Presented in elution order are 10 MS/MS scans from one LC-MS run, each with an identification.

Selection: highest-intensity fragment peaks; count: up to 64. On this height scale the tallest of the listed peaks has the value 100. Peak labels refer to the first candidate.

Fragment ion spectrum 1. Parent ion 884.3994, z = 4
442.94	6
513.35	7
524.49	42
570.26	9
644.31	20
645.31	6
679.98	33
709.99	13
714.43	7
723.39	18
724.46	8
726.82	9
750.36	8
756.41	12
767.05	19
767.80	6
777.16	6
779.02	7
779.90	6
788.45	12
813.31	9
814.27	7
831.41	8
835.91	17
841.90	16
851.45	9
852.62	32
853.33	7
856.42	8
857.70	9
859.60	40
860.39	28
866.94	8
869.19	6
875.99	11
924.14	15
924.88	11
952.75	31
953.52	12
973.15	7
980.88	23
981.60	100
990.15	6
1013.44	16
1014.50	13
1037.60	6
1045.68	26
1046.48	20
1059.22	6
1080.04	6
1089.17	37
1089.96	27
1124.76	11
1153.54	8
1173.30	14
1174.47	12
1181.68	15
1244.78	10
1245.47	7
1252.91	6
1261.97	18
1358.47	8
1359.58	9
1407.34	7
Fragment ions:
y7	723.39
y10 2+ +PAR	524.49
y15 2+	709.99
y16 2+ +N	767.05
y18 2+ +GQ	859.60
y19 2+ +E	924.14
y20 2+ +G	952.75
y21 2+ +G	980.88
y22 2+ +E	1045.68
y23 2+ +S	1089.17
y24 2+ +A	1124.76
y26 2+ +GG	1181.68
y27 2+ +C(+57.02)	1261.97
b3 +(+229.16)-GPE	513.35
b4 +G	570.26
b6 +GE	756.41
b7 +G	813.31
b9 +AE	1013.44
b13	1358.47
b13 2+	679.98
b21 2+	1059.22
b26 2+	1244.78
y23-H2O 2+	1080.04
a8	856.42
y7 13C	724.46
Best match: (+229.16)-GPEGGEGAEC(+57.02)GGASEGGEGQNGGDAAPARPPAGEPR
Confidence: probable, 90%
Lower-ranked matches: none found
Order not shown by the fragments: G1-E3, G5-E6, A8-E9, G19-Q20, G22-A26, P27-R29, P30-R36

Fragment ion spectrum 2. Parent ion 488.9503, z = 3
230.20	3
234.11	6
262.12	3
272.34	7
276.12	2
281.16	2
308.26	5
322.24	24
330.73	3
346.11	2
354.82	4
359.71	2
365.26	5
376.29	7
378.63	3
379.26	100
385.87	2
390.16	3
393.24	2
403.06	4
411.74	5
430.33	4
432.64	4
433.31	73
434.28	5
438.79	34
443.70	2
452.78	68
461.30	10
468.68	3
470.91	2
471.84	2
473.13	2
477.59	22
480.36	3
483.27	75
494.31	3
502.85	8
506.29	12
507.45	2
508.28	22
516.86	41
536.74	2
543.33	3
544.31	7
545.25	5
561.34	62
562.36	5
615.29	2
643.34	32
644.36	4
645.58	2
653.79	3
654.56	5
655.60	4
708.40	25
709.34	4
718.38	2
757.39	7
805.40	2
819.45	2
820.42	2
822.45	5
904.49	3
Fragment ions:
y1 +K(+229.16)	376.29
y2 +G	433.31
y3 +Q	561.34
y4 +F	708.40
y4 2+	354.82
y5 +N	822.45
y5 2+	411.74
y6 2+ +H	480.36
b1 +(+229.16)-Y	393.24
b2 +L	506.29
b3 +H	643.34
b3 2+	322.24
b4 +N	757.39
b4 2+	379.26
b5 +F	904.49
b5 2+	452.78
b6 2+ +Q	516.86
y3-H2O	543.33
y3-NH3	544.31
a1	365.26
precursor-H2O 3+	483.27
y2 13C	434.28
b2 13C	507.45
y3 13C	562.36
b3 13C	644.36
y4 13C	709.34
Best match: (+229.16)-YLHNFQGK(+229.16)
Confidence: confident, 99%
Lower-ranked matches: none found
Order not shown by the fragments: none

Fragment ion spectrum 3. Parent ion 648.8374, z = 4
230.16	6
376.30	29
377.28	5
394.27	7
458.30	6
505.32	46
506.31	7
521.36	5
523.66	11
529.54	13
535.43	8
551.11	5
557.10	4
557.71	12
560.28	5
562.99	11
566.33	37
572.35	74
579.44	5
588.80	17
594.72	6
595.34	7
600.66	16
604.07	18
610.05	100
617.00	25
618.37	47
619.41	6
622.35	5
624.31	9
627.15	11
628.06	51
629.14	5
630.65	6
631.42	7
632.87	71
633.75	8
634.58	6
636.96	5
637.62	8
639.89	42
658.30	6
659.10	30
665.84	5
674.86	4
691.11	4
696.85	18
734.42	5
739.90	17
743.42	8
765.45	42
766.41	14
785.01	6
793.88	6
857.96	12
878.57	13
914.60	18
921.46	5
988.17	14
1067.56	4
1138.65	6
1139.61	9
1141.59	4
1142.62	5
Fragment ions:
y1 +K(+229.16)	376.30
y2 +E	505.32
y3 +L	618.37
y4 +F	765.45
y5 +L	878.57
b2 +(+229.16)-YQ	521.36
b3 +H	658.30
b4 2+ +E	394.27
b5 2+ +Q	458.30
b7 2+ +M(+15.99)N	588.80
b8 2+ +A	624.31
b9 2+ +T	674.86
b10 2+ +H	743.42
b11 2+ +T	793.88
b11 3+	529.54
b12 2+ +Q	857.96
b12 3+	572.35
b13 2+ +L	914.60
b13 3+	610.05
b14 2+ +F	988.17
b14 3+	659.10
b15 3+ +L	696.85
b16 3+ +E	739.90
b9-H2O 2+	665.84
y1 13C	377.28
y2 13C	506.31
y3 13C	619.41
y4 13C	766.41
Best match: (+229.16)-YQHEQM(+15.99)NATHTQLFLEK(+229.16)
Confidence: confident, 99%
Lower-ranked matches: none found
Order not shown by the fragments: Y1-Q2, M6-N7

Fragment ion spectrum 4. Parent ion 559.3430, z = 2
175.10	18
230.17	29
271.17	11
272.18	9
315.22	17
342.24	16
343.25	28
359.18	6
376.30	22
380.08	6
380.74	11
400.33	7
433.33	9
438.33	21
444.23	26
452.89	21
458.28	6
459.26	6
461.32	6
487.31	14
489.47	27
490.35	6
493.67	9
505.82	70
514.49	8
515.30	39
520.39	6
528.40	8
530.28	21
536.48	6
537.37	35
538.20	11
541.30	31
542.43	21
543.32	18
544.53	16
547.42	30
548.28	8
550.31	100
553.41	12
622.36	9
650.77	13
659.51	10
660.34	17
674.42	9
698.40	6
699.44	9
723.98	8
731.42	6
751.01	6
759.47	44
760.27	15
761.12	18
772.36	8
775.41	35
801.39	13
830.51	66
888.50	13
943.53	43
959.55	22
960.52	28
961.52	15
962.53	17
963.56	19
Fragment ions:
y1 +R	175.10
y3 +AI	359.18
y4 +V	458.28
y6 +DT	674.42
y7 +T	775.41
b1 +(+229.16)-L	343.25
b2 +T	444.23
b4 +DT	660.34
b5 +V	759.47
b6 +A	830.51
b7 +I	943.53
y3-NH3	342.24
b3-H2O	541.30
a1	315.22
a5	731.42
y2-NH3 or y5-H2O 2+	271.17
precursor-H2O 2+	550.31
b5 13C	760.27
Best match: (+229.16)-LTDTVAIR
Confidence: confident, 99%
Lower-ranked matches: none found
Order not shown by the fragments: D3-T4

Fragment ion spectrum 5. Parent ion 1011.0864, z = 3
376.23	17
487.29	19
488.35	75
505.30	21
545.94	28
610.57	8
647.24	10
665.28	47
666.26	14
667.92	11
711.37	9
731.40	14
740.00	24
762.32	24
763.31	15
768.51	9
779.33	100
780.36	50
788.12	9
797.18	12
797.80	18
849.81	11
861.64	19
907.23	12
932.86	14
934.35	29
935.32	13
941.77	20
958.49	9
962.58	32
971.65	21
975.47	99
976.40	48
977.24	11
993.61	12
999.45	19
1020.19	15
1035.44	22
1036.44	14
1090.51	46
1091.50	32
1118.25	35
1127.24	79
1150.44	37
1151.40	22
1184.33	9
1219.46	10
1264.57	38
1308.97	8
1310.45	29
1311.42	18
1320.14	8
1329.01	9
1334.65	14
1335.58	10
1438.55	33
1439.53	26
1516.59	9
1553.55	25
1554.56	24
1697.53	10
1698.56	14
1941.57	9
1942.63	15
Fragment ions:
y1 +K(+229.16)	376.23
y2 +E	505.30
y3 +C(+57.02)	665.28
y4 +N	779.33
y6 +PV	975.47
y6 2+	488.35
y7 +D	1090.51
y7 2+	545.94
y8 +E	1219.46
y9 +D	1334.65
y9 2+	667.92
y10 2+ +S	711.37
y11 2+ +G	740.00
y12 2+ +D	797.80
y13 2+ +Q	861.64
y14 2+ +C(+57.02)	941.77
y21 2+	1308.97
b2 +(+229.16)-WA	487.29
b3 +C(+57.02)	647.24
b4 +D	762.32
b6 +GD	934.35
b7 +T	1035.44
b8 +D	1150.44
b9 +C(+57.02)	1310.45
b10 +Q	1438.55
b11 +D	1553.55
b13 +GS	1697.53
b13 2+	849.81
b14 2+ +D	907.23
b15 +E	1941.57
b15 2+	971.65
b18 2+ +DPV	1127.24
y6-NH3	958.49
b11-H2O 2+	768.51
b15-H2O 2+	962.58
y14-NH3 2+ or y14-H2O 2+	932.86
y3 13C	666.26
b4 13C	763.31
y4 13C	780.36
b6 13C	935.32
y6 13C	976.40
b7 13C	1036.44
y7 13C	1091.50
b8 13C	1151.40
b9 13C	1311.42
y9 13C	1335.58
b10 13C	1439.53
b11 13C	1554.56
Best match: (+229.16)-WAC(+57.02)DGDTDC(+57.02)QDGSDEDPVNC(+57.02)EK(+229.16)
Confidence: confident, 99%
Lower-ranked matches: none found
Order not shown by the fragments: G5-D6, P17-V18

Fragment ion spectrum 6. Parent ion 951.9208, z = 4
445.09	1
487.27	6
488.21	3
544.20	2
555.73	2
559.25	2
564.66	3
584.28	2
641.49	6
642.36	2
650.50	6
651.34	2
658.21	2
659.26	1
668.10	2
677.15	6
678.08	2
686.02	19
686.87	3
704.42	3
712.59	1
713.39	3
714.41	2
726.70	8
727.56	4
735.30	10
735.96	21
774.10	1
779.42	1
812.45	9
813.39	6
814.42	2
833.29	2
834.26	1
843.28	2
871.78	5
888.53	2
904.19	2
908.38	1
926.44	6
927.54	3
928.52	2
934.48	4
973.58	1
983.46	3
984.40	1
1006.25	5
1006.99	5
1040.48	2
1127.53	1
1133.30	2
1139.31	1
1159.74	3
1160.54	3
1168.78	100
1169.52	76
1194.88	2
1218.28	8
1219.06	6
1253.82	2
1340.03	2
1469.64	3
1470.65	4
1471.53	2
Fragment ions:
y6	704.42
y21 2+	1168.78
y22 2+ +V	1218.28
y25 2+ +GDA	1340.03
b2 +(+229.16)-QE	487.27
b4 +PE	713.39
b5 +V	812.45
b6 +N	926.44
b7 +G	983.46
b8 +G	1040.48
b12 2+	686.02
b13 +V	1469.64
b13 2+	735.30
b4 13C	714.41
b5 13C	813.39
b6 13C	927.54
b7 13C	984.40
b13 13C	1470.65
Best match: (+229.16)-QEPEVNGGSGDAVPSGNEVSENMEEEAENQAESR
Confidence: probable, 90%
Lower-ranked matches: none found
Order not shown by the fragments: Q1-E2, P3-E4, G10-A12, P14-E28, N29-R34

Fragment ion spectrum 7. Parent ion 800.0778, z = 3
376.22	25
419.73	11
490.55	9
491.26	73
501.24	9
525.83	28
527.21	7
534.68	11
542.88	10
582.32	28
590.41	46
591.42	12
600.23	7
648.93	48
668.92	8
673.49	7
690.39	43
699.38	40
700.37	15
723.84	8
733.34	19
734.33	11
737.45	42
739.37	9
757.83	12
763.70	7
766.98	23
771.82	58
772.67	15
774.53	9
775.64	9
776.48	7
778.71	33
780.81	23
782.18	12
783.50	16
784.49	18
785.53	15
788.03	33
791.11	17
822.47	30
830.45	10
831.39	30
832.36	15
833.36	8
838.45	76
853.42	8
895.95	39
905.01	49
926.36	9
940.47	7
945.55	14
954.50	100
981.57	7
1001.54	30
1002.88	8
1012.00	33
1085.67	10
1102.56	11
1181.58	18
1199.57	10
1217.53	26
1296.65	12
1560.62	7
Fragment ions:
y1 +K(+229.16)	376.22
y2 +D	491.26
y3 +V	590.41
y4 +M(+15.99)	737.45
y5 +T	838.45
y5 2+	419.73
y6 +Y	1001.54
y6 2+	501.24
y7 +T	1102.56
y8 +D	1217.53
y12 2+	830.45
b4	739.37
b5 +N	853.42
b6 +Q	981.57
b7 2+ +S	534.68
b8 +I	1181.58
b9 +D	1296.65
b9 2+	648.93
b10 2+ +T	699.38
b11 +Y	1560.62
b11 2+	780.81
b12 2+ +T	831.39
b13 2+ +M(+15.99)	905.01
b14 2+ +V	954.50
b15 2+ +D	1012.00
y8-H2O	1199.57
y8-H2O 2+	600.23
b8-H2O 2+	582.32
b10-H2O 2+	690.39
b11-H2O 2+	771.82
b12-H2O 2+	822.47
b13-H2O 2+	895.95
b14-H2O 2+	945.55
b15-H2O 2+	1002.88
Best match: (+229.16)-HVC(+57.02)LNQSIDTYTM(+15.99)VDK(+229.16)
Confidence: confident, 99%
Lower-ranked matches: none found
Order not shown by the fragments: H1-L4

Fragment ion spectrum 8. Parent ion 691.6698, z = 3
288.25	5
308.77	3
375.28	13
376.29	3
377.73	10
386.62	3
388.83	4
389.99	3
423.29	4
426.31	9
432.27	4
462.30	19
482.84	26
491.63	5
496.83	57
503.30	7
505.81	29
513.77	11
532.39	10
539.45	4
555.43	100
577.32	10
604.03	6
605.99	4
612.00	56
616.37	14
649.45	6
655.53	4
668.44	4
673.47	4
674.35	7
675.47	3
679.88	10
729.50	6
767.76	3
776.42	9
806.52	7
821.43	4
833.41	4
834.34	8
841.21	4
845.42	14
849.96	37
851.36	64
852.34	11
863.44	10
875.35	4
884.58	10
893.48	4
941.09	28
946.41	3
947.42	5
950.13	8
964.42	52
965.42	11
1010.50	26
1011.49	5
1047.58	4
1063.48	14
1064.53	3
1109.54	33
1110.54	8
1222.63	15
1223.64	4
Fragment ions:
y2 +LR	288.25
y3 +S	375.28
y4 +S	462.30
y5 +D	577.32
y7 +C(+57.02)N	851.36
y7 2+	426.31
y8 +I	964.42
y8 2+	482.84
y9 +V	1063.48
y9 2+	532.39
y10 2+ +F	605.99
y11 2+ +S	649.45
y12 2+ +C(+57.02)	729.50
y14 2+ +AI	821.43
b2 +(+229.16)-SD	432.27
b3 +A	503.30
b4 +I	616.37
b5 +C(+57.02)	776.42
b6 +S	863.44
b7 +F	1010.50
b7 2+	505.81
b8 +V	1109.54
b8 2+	555.43
b9 +I	1222.63
b9 2+	612.00
b12 2+ +C(+57.02)ND	806.52
b13 2+ +S	849.96
b14 2+ +S	893.48
b15 2+ +L	950.13
y6-NH3	674.35
y7-H2O	833.41
y7-NH3	834.34
y8-H2O	946.41
y8-NH3	947.42
b6-H2O	845.42
b14-H2O 2+	884.58
b15-H2O 2+	941.09
y3 13C	376.29
y6-NH3 13C	675.47
y7 13C	852.34
y8 13C	965.42
b7 13C	1011.49
y9 13C	1064.53
b8 13C	1110.54
b9 13C	1223.64
Best match: (+229.16)-SDAIC(+57.02)SFVIC(+57.02)NDSSLR
Confidence: confident, 99%
Lower-ranked matches: none found
Order not shown by the fragments: S1-D2, C10-N11

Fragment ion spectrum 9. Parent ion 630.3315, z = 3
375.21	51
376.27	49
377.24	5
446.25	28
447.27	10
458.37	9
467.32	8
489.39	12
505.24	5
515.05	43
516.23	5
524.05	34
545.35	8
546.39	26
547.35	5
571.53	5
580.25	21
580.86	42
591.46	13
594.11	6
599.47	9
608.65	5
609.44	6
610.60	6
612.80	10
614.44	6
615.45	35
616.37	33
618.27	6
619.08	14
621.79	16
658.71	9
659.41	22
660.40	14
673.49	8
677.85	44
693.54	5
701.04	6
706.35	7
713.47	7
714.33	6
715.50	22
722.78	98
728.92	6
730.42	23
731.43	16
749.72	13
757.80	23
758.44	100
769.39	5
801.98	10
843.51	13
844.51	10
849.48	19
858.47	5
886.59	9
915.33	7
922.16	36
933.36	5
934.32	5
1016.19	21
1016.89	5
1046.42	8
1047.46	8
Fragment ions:
y3 +SLR	375.21
y4 +A	446.25
y5 +V	545.35
y6 +N	659.41
y7 +A	730.42
y8 +L	843.51
b6	933.36
b7 +L	1046.42
b7 2+	524.05
b8 2+ +L	580.25
b11 2+ +ANV	722.78
b12 2+ +A	757.80
b6-H2O	915.33
b7-H2O 2+	515.05
y4 13C	447.27
Best match: (+229.16)-DNEEESLLANVASLR
Confidence: probable, 90%
Lower-ranked matches: none found
Order not shown by the fragments: D1-S6, S13-R15

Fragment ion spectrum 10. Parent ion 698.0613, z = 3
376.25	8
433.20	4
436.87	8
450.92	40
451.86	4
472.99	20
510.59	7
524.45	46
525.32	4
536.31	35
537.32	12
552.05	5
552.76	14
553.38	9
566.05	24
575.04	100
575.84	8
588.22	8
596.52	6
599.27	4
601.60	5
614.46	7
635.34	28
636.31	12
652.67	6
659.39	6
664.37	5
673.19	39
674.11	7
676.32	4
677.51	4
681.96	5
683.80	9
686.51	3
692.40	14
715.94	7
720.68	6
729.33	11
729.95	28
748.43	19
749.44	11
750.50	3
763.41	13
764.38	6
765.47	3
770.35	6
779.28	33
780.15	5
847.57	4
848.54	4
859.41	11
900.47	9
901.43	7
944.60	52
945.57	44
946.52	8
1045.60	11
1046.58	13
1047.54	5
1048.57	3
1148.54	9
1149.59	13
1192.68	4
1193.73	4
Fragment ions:
y1 +K(+229.16)	376.25
y2 +C(+57.02)	536.31
y3 +V	635.34
y4 +L	748.43
y5 +V	847.57
y6 +P	944.60
y6 2+	472.99
y7 +T	1045.60
y8 +F	1192.68
b5	763.41
b6 +H	900.47
b6 2+	450.92
b7 2+ +F	524.45
b8 +T	1148.54
b8 2+	575.04
b10 2+ +PV	673.19
b11 2+ +L	729.33
b12 2+ +V	779.28
b13 2+ +C(+57.02)	859.41
b8-H2O 2+	566.05
precursor-H2O 3+	692.40
y2 13C	537.32
y3 13C	636.31
y4 13C	749.44
b5 13C	764.38
Best match: (+229.16)-EGISFHFTPVLVC(+57.02)K(+229.16)
Confidence: confident, 99%
Lower-ranked matches: none found
Order not shown by the fragments: E1-F5

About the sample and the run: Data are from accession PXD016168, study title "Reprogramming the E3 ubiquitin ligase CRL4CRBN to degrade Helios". The sample is from Homo sapiens. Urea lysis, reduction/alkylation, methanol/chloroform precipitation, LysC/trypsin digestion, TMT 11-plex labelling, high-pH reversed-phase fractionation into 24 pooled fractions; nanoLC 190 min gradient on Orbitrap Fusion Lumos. Protein digestion was performed with trypsin. Recorded with CID fragmentation (instrument: Orbitrap Fusion Lumos). Fragment tolerance: 0.5 m/z.